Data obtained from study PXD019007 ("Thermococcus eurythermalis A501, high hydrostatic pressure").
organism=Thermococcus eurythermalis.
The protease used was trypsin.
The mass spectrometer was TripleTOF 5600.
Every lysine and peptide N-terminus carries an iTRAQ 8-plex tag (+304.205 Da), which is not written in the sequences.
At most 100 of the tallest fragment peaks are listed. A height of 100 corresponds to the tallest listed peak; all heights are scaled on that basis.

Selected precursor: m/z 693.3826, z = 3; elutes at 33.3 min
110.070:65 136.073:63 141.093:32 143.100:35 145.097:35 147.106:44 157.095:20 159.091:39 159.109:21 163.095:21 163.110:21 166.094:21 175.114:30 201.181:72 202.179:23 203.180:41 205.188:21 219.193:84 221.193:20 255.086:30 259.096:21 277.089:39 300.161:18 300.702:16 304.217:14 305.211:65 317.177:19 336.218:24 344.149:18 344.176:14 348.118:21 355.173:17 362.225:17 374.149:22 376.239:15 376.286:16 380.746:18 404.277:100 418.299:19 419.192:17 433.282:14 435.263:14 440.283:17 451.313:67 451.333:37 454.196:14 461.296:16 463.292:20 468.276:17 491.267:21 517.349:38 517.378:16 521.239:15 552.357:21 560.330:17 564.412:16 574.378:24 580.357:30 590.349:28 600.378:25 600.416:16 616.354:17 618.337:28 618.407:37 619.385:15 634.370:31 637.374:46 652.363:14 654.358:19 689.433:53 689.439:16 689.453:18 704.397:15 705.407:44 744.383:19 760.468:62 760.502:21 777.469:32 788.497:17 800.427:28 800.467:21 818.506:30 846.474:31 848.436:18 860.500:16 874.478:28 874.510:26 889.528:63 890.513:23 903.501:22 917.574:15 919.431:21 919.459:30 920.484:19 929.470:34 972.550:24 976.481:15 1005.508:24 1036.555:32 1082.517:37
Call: VITAAEM(ox)LEYGEK
Reliability: 90%
Alternative assignments: none
Modified residues: oxidation on M7 | Formula: C78[13C]14H152N20[15N]2O29S | Monoisotopic mass: 2077.1227 Da | Cleavages seen: 11 of 12 | Organism: Thermococcus eurythermalis | Precursor neutral mass: 2077.126 Da
Peak labels:
136.073: imm Y
305.211: whole tag
376.286: a1+
404.277: b1+
451.313: y1+
580.357: y2+
618.407: b3+
637.374: y3+
689.453: b4+
760.468: b5+
800.427: y4+
889.528: b6+
929.470: y5+
1036.555: b7+